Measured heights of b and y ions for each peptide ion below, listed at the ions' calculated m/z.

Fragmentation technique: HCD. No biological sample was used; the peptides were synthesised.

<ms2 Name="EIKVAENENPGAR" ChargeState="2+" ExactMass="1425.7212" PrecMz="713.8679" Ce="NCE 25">
<moz>175.119 243.134 303.178 371.229 400.230 470.297 514.273 528.757 541.334 592.805 643.316 649.347 670.377 757.359 784.420 886.401 913.463 957.438 1027.505 1056.507 1184.602 1252.617</moz>
<rel_int>5 4 2 15 24 39 15 1 11 85 9 35 8 28 2 33 3 100 8 60 8 2</rel_int>
<ion>"y1" "b2" "y3" "b3" "y4" "b4" "y5" "y10(2+)" "b5" "y11(2+)" "y6" "y12(2+)" "b6" "y7" "b7" "y8" "b8" "y9" "b9" "y10" "y11" "b12"</ion>
</ms2>

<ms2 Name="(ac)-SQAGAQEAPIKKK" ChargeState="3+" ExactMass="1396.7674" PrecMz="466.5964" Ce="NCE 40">
<moz>147.113 258.108 275.208 307.223 329.146 342.742 386.167 403.303 407.263 457.204 471.293 506.811 516.387 535.322 570.840 613.440 684.477 813.519 941.578 1012.615</moz>
<rel_int>34 49 61 26 32 5 16 61 4 10 3 4 15 7 5 100 45 36 9 3</rel_int>
<ion>"y1" "b2" "y2" "y5(2+)" "b3" "y6(2+)" "b4" "y3" "y7(2+)" "b5" "y8(2+)" "y9(2+)" "y4" "y10(2+)" "y11(2+)" "y5" "y6" "y7" "y8" "y9"</ion>
</ms2>

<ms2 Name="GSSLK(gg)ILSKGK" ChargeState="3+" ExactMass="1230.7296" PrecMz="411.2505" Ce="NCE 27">
<moz>145.061 147.113 204.134 210.134 232.093 266.676 294.161 323.218 332.229 345.177 419.261 444.287 500.829 532.345 544.345 587.315 587.861 645.429 700.399 887.567</moz>
<rel_int>24 5 19 3 2 8 1 5 10 3 65 53 49 65 100 18 8 40 11 13</rel_int>
<ion>"b2" "y1" "y2" "y4(2+)" "b3" "y5(2+)" "b5(2+)" "y6(2+)" "y3" "b4" "y4" "y7(2+)" "y8(2+)" "y5" "y9(2+)" "b5" "y10(2+)" "y6" "b6" "y7"</ion>
</ms2>

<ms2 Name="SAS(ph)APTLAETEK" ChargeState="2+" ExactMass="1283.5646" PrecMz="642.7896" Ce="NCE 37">
<moz>147.113 159.076 276.155 326.075 377.203 444.737 506.246 577.283 690.367 791.415 888.467 959.504</moz>
<rel_int>32 6 8 17 26 18 15 29 20 17 100 16</rel_int>
<ion>"y1" "b2" "y2" "b3" "y3" "y8(2+)" "y4" "y5" "y6" "y7" "y8" "y9"</ion>
</ms2>

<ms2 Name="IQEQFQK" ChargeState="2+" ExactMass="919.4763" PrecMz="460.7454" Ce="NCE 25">
<moz>147.113 242.150 275.171 371.193 404.203 422.240 499.251 550.298 646.320 679.341 774.378 807.400</moz>
<rel_int>9 39 5 4 15 10 2 10 2 100 2 45</rel_int>
<ion>"y1" "b2" "y2" "b3" "y6(2+)" "y3" "b4" "y4" "b5" "y5" "b6" "y6"</ion>
</ms2>

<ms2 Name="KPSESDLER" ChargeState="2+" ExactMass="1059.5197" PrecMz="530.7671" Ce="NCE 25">
<moz>175.119 226.155 304.162 313.187 417.246 442.230 466.720 532.273 619.305 644.289 748.347 757.373 835.379 886.415 932.432</moz>
<rel_int>24 25 1 1 24 3 99 2 10 19 7 2 47 19 100</rel_int>
<ion>"y1" "b2" "y2" "b3" "y3" "b4" "y8(2+)" "y4" "y5" "b6" "y6" "b7" "y7" "b8" "y8"</ion>
</ms2>

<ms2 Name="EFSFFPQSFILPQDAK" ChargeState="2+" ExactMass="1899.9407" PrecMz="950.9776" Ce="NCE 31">
<moz>147.113 218.150 277.118 333.177 364.150 511.219 558.288 622.338 671.372 695.872 784.456 931.525 1018.557 1146.615 1243.668 1390.737</moz>
<rel_int>3 6 16 6 16 10 100 25 26 6 10 8 14 5 73 10</rel_int>
<ion>"y1" "y2" "b2" "y3" "b3" "b4" "y5" "y11(2+)" "y6" "y12(2+)" "y7" "y8" "y9" "y10" "y11" "y12"</ion>
</ms2>

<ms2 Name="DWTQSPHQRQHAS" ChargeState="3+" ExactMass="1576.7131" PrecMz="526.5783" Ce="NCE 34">
<moz>106.050 177.087 302.114 314.146 432.215 480.742 524.258 588.287 598.306 638.811 726.364 736.843 863.423 960.476 1047.508</moz>
<rel_int>8 2 23 5 16 27 25 15 6 100 9 2 4 11 7</rel_int>
<ion>"y1" "y2" "b2" "y3" "y7(2+)" "y8(2+)" "y9(2+)" "y10(2+)" "y5" "y11(2+)" "y6" "b12(2+)" "y7" "y8" "y9"</ion>
</ms2>

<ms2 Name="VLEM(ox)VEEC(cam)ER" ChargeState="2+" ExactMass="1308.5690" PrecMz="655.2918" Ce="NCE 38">
<moz>175.119 213.160 304.162 342.202 464.192 484.694 489.238 593.235 722.277 821.346 968.381 1097.424 1210.508</moz>
<rel_int>39 57 9 17 38 3 7 59 100 85 18 15 2</rel_int>
<ion>"y1" "b2" "y2" "b3" "y3" "y7(2+)" "b4" "y4" "y5" "y6" "y7" "y8" "y9"</ion>
</ms2>

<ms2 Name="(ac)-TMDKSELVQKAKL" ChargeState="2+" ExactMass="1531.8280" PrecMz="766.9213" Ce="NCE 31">
<moz>260.197 331.234 390.133 459.329 572.358 587.388 605.260 629.872 637.326 686.456 695.392 701.374 799.540 847.387 928.583 946.455 1015.615 1074.514 1143.710 1202.609 1258.737 1273.646</moz>
<rel_int>100 47 18 56 37 28 22 17 51 25 22 79 33 32 25 26 89 26 23 21 14 27</rel_int>
<ion>"y2" "y3" "b3" "y4" "y10(2+)" "y5" "b5" "y11(2+)" "b11(2+)" "y6" "y12(2+)" "b12(2+)" "y7" "b7" "y8" "b8" "y9" "b9" "y10" "b10" "y11" "b11"</ion>
</ms2>

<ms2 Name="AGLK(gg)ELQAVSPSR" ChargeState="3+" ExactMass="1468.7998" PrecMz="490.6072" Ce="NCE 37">
<moz>129.066 175.119 180.106 223.622 242.150 262.151 359.204 446.236 484.288 545.304 556.309 613.330 616.341 726.414 744.400 854.473 857.484 925.510 986.527</moz>
<rel_int>9 19 8 3 9 6 42 100 8 57 5 26 81 16 17 5 4 5 4</rel_int>
<ion>"b2" "y1" "y3(2+)" "y4(2+)" "b3" "y2" "y3" "y4" "b4" "y5" "b10(2+)" "b5" "y6" "b6" "y7" "b7" "y8" "b8" "y9"</ion>
</ms2>

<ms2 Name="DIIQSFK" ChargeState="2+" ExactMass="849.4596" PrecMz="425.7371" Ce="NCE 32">
<moz>147.113 229.118 294.181 311.682 342.202 381.213 509.272 622.356</moz>
<rel_int>13 23 16 3 1 42 26 100</rel_int>
<ion>"y1" "b2" "y2" "y5(2+)" "b3" "y3" "y4" "y5"</ion>
</ms2>

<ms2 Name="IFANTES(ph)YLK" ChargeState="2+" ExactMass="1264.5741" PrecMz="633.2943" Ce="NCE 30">
<moz>147.113 260.197 261.160 332.197 423.260 576.752 590.259 820.349 934.392 1005.429 1152.497</moz>
<rel_int>22 7 78 13 8 8 6 17 31 100 29</rel_int>
<ion>"y1" "y2" "b2" "b3" "y3" "y9(2+)" "y4" "y6" "y7" "y8" "y9"</ion>
</ms2>

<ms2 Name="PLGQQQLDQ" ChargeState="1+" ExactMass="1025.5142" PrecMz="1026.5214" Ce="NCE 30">
<moz>147.076 211.144 262.103 268.166 375.187 396.224 503.246 524.283 631.305 652.341 759.363 765.425 816.385 880.452 929.469</moz>
<rel_int>18 26 19 23 11 91 18 100 13 89 7 52 11 87 8</rel_int>
<ion>"y1" "b2" "y2" "b3" "y3" "b4" "y4" "b5" "y5" "b6" "y6" "b7" "y7" "b8" "y8"</ion>
</ms2>